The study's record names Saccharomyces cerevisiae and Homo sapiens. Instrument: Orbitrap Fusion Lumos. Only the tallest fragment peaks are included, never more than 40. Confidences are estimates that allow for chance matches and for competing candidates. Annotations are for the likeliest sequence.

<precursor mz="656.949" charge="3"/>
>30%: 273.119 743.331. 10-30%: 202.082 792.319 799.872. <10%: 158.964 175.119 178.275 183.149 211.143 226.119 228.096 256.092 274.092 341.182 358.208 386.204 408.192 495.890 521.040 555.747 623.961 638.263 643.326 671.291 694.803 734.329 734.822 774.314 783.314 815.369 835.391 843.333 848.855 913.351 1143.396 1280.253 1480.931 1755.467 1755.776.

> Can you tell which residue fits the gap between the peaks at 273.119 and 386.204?
Here the gap is 113.085, a match for leucine or isoleucine (L/I) with its residue mass of 113.084.

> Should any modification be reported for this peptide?
Reportable modification: yes; phosphorylation on S16.

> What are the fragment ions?
- y1, 175.119
- internal LP-CO, 183.149
- b2, 202.082
- internal LP, 211.143
- b3-NH3, 256.092
- b3, 273.119
- a4, 358.208
- b4, 386.204
- y7-H3PO4(2+), 408.192
- y11-H3PO4(2+), 638.263
- y5-H3PO4, 643.326
- internal PLTEDD, 671.291
- y12-H3PO4(2+), 694.803
- y13-H3PO4(2+), 743.331
- y13-H2O(2+), 783.314
- y13(2+), 792.319
- y14-H3PO4(2+), 799.872
- y7-H3PO4, 815.369
- y15-H3PO4(2+), 835.391
- y14(2+), 848.855
- y7, 913.351
- y9, 1143.396

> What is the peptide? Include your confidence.
SNALPLTEDDGDERNS[Phospho]R - very high, 99%